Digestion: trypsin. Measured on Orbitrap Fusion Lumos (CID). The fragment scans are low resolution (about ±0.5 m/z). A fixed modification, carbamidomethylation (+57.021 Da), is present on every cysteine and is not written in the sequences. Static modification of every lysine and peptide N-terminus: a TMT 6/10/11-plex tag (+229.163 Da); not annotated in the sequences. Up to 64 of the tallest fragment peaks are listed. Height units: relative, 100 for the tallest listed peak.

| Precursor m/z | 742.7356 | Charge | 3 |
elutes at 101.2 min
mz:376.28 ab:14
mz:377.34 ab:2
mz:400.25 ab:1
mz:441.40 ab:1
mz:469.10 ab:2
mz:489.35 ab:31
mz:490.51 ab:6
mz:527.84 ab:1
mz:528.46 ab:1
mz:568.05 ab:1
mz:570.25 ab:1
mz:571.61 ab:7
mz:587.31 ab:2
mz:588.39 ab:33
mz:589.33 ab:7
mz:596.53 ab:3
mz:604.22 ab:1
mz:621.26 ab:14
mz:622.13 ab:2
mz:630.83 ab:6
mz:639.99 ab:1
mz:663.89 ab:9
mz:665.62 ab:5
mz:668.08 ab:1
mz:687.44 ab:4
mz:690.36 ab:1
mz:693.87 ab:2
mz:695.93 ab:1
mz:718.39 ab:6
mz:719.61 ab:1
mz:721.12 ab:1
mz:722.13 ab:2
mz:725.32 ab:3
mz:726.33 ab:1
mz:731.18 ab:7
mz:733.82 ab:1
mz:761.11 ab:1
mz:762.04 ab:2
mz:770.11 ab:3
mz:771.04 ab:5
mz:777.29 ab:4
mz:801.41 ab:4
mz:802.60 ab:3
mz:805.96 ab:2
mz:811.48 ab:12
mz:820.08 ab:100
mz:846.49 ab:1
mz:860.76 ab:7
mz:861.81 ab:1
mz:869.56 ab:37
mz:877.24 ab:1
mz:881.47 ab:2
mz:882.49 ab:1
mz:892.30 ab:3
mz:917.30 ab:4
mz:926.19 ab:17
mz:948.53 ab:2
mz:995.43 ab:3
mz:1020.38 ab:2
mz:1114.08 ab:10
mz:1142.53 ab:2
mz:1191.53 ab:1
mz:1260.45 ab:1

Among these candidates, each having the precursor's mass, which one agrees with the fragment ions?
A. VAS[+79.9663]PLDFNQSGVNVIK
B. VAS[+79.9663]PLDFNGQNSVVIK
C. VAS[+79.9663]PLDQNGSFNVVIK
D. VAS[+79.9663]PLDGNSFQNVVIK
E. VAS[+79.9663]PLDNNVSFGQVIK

Answer: C (VAS[+79.9663]PLDQNGSFNVVIK).

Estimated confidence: near certain, 99%
Fragment matches: 376.28 is y1, 377.34 is y1+i, 489.35 is y2, 490.51 is y2+i, 588.39 is y3, 589.33 is y3+i, 596.53 is b9²⁺, 630.83 is b10-H2O²⁺, 687.44 is y4, 725.32 is y11²⁺, 771.04 is b13-H3PO4²⁺, 777.29 is b5, 801.41 is y5, 820.08 is b13²⁺, 869.56 is b14²⁺, 892.30 is b6, 926.19 is b15²⁺, 1020.38 is b7